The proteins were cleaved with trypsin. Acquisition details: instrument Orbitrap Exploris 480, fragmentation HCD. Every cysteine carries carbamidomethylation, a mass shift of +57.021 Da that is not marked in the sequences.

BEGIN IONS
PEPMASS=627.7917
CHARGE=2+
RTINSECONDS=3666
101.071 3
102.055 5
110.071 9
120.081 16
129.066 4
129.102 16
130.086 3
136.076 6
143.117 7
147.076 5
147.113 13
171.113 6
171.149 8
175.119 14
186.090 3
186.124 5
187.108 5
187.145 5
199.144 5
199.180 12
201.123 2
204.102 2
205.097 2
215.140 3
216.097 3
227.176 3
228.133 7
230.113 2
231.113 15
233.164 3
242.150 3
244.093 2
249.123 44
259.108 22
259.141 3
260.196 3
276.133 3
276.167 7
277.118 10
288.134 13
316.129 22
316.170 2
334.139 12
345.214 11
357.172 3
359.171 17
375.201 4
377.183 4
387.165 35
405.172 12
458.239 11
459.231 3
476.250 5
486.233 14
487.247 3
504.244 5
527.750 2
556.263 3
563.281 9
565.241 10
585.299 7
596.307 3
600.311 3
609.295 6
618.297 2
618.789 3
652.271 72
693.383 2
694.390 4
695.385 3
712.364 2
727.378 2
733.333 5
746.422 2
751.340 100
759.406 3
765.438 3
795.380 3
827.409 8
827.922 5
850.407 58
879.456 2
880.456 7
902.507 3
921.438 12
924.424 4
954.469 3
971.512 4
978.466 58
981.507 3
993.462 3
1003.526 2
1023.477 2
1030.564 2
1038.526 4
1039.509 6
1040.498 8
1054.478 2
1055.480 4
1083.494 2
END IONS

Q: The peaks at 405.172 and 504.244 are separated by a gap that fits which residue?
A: The gap equals 99.072 and corresponds to valine (V), which has a residue mass of 99.068.

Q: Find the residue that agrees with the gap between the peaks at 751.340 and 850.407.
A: They sit 99.067 apart, and that matches valine (V) (residue mass 99.068).

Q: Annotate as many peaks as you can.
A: y1 = 175.119, y2 = 276.167, y4 = 565.241, y5 = 652.271, y6 = 751.340, y7 = 850.407, y8 = 921.438, y9 = 978.466, b2 = 277.118, b3 = 334.139, b4 = 405.172, b5 = 504.244, y2-NH3 = 259.141, y6-H2O = 733.333, b2-H2O = 259.108, b3-H2O = 316.129, b4-H2O = 387.165, b5-H2O = 486.233, b6-H2O = 585.299, a1 = 102.055, a2 = 249.123, a4 = 377.183, a5 = 476.250, precursor-H2O++ = 618.789, int(GA-CO) = 101.071, int(GA) = 129.066, int(AV-CO) = 143.117, int(AV) = 171.113, int(VV-CO) = 171.149, int(VS) = 187.108, int(VV) = 199.144, int(FG) = 205.097, int(GAV) = 228.133, int(FGA) = 276.133, int(FGAV) = 375.201, Imm-F = 120.081

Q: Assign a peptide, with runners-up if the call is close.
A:
- EFGAVVSCETR (prob. 0.99)